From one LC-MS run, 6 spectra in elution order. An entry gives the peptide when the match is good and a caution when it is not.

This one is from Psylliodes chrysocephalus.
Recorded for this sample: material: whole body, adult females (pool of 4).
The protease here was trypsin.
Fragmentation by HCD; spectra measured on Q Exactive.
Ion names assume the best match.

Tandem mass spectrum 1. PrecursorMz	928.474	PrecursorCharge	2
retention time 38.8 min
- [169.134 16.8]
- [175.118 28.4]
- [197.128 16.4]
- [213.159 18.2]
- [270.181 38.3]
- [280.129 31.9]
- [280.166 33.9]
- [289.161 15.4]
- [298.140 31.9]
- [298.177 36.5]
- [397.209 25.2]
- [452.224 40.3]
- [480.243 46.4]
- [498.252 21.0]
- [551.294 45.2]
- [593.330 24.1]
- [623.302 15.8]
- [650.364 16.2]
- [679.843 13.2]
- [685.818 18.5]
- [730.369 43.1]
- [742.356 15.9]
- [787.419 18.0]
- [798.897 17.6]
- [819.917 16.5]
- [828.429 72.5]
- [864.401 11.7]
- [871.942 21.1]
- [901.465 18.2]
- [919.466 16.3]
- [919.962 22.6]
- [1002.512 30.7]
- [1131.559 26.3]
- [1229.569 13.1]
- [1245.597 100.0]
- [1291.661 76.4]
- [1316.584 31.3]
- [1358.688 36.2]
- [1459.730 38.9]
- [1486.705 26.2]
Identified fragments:
- 175.118: y1
- 1229.569: y10
- 1316.584: y11
- 1486.705: y13
- 270.181: b3
- 919.466: precursor-NH3 2+
- 919.962: precursor-NH3 2+ isotope
Rank 1: GVIVGISEDTEAC(cam)HIVR selected as M+1 [65%]; or none of these [35%]
Observed mass: 1854.933 Da (M+1 peak)

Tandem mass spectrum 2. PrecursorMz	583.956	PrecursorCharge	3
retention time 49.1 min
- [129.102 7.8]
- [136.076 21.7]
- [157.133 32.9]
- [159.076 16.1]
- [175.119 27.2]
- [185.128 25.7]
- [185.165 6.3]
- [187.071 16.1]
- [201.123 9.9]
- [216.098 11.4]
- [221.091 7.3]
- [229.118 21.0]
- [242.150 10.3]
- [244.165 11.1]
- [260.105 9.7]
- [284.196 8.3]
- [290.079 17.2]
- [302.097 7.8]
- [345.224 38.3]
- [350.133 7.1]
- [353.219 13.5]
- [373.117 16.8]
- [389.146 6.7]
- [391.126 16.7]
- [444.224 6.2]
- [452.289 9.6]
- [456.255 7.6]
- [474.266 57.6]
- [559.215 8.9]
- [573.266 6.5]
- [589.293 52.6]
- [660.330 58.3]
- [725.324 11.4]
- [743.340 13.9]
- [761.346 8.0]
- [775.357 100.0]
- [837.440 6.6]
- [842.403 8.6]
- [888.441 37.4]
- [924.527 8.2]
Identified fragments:
- 175.119: y1
- 345.224: y3
- 474.266: y4
- 589.293: y5
- 660.330: y6
- 775.357: y7
- 888.441: y8
- 185.128: b2
- 284.196: b3
- 444.224: b4
- 573.266: b5
- 761.346: b7
- 456.255: y4-H2O
- 743.340: b7-H2O
- 842.403: b8-H2O
- 157.133: a2
- 159.076: DA-CO internal
- 187.071: DA internal
- 201.123: LD-CO internal
- 229.118: LD internal
- 260.105: VC(cam) internal
- 290.079: C(cam)E internal
- 302.097: DAD internal
- 373.117: C(cam)ET-H2O internal
- 389.146: VC(cam)E internal
- 391.126: C(cam)ET internal
Rank 1: ALVC(cam)ETSVLDADEGIR selected as M+2 [99%]
Chemical formula: C72H122N20O28S | Calculated monoisotopic mass: 1746.8458 Da | Explained intensity: 82% | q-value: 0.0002 | Observed mass: 1748.846 Da (M+2 peak)

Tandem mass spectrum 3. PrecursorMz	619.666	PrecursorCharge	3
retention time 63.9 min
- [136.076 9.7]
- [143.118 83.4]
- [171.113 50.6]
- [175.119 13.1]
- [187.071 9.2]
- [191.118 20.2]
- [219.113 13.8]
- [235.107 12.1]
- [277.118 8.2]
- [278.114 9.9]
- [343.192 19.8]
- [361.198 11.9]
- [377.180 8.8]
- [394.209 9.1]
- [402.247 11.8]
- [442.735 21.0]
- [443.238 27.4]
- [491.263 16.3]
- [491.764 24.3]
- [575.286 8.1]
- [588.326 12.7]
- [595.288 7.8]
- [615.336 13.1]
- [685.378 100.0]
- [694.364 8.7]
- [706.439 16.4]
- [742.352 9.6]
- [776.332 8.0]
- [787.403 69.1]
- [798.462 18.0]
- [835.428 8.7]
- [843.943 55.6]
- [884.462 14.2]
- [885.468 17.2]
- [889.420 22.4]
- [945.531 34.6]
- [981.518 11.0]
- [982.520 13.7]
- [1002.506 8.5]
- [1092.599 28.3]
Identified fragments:
- 175.119: y1
- 402.247: y3
- 588.326: y4
- 685.378: y5
- 343.192: y5 2+
- 798.462: y6
- 945.531: y7
- 1092.599: y8
- 615.336: y9 2+
- 694.364: y11 2+
- 787.403: y13 2+
- 843.943: y14 2+
- 171.113: b2
- 835.428: y14-NH3 2+
- 884.462: y15-H2O 2+
- 143.118: a2
- 187.071: GE internal
Rank 1: AVIGEGTHFFIPWVQR [99%]
Chemical formula: C89H129N23O21 | Calculated monoisotopic mass: 1855.9733 Da | Explained intensity: 64% | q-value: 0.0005 | Observed mass: 1855.976 Da

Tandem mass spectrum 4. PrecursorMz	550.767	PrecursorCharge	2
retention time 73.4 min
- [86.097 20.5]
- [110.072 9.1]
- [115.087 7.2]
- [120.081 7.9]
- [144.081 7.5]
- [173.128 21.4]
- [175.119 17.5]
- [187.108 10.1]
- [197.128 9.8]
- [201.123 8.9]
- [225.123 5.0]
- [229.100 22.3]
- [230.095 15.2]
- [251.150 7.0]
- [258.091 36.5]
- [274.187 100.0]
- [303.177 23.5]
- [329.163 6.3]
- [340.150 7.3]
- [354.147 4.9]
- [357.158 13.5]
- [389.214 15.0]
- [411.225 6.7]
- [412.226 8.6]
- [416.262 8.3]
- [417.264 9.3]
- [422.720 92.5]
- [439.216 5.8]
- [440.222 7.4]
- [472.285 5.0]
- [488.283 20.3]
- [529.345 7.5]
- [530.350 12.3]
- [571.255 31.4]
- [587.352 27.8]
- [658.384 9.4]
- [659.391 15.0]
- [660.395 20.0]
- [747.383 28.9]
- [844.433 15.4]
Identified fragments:
- 175.119: y1
- 274.187: y2
- 389.214: y3
- 488.283: y4
- 587.352: y5
- 747.383: y6
- 844.433: y7
- 422.720: y7 2+
- 354.147: b3
- 229.100: a2
- 230.095: PC(cam)-CO internal
- 258.091: PC(cam) internal
- 357.158: PC(cam)V internal
- 571.255: PC(cam)VVD internal
- 86.097: immonium L/I
Rank 1: C(pyrocam)LPC(cam)VVDVR [75%]; or none of these [25%]
Observed mass: 1099.519 Da

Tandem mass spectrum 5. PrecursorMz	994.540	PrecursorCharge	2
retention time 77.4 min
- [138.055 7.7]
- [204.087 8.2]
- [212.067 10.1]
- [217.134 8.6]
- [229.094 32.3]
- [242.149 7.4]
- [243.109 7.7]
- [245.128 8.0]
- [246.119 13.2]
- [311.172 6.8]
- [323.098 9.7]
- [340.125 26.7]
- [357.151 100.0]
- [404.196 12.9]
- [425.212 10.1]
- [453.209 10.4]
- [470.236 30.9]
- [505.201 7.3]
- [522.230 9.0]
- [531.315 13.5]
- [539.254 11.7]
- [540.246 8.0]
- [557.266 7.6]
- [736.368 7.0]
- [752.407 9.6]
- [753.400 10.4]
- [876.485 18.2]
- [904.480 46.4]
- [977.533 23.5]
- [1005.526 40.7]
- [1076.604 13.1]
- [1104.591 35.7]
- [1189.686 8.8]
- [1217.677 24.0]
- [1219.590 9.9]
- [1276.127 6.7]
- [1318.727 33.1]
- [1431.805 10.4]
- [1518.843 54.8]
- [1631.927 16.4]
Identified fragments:
- 531.315: y5
- 904.480: y8
- 1005.526: y9
- 1104.591: y10
- 1217.677: y11
- 1318.727: y12
- 1431.805: y13
- 1518.843: y14
- 1631.927: y15
- 229.094: b2
- 357.151: b3
- 470.236: b4
- 557.266: b5
- 212.067: b2-NH3
- 340.125: b3-NH3
- 453.209: b4-NH3
- 539.254: b5-H2O
- 540.246: b5-NH3
- 217.134: PF-CO internal
- 242.149: QI internal
- 243.109: NQ internal
- 245.128: PF internal
Rank 1: NNQISLTLVTPFEGLS(fo)VK [85%]; or none of these [15%]
Chemical formula: C89H146N22O29 | Calculated monoisotopic mass: 1987.0626 Da | Explained intensity: 74% | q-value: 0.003 | Observed mass: 1987.065 Da

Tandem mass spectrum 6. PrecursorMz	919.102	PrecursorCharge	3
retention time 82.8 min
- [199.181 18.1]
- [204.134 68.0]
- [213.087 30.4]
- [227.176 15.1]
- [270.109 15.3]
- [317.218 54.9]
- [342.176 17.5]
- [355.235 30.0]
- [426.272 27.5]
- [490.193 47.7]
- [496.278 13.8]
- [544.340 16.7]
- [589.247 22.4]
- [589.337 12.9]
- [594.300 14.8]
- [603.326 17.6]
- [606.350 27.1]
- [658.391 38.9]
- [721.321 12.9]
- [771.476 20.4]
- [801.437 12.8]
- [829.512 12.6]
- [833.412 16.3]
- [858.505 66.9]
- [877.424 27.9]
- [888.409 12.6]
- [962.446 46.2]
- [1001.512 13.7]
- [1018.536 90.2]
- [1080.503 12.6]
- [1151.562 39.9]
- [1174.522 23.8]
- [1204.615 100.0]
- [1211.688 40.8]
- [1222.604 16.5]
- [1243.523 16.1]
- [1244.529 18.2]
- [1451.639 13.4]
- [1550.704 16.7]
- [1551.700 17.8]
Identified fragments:
- 204.134: y2
- 317.218: y3
- 544.340: y5
- 658.391: y6
- 771.476: y7
- 858.505: y8
- 1018.536: y9
- 1204.615: y10
- 227.176: b2
- 355.235: b3
- 426.272: b4
- 589.337: b5
- 833.412: b7
- 962.446: b8
- 1174.522: b10
- 1551.700: b13
- 1001.512: y9-NH3
- 594.300: y10-NH3 2+
- 199.181: a2
- 213.087: PD internal
- 342.176: INN internal
Rank 1: LLQAYEDEPDYN(deam)VWC(cam)SINNILGK [60%]; or LLQAYEDEPDYNVWC(cam)SINNILGK selected as M+1 [30%]
Either deamidation, or the instrument picked a heavier isotope.
Observed mass: 2754.284 Da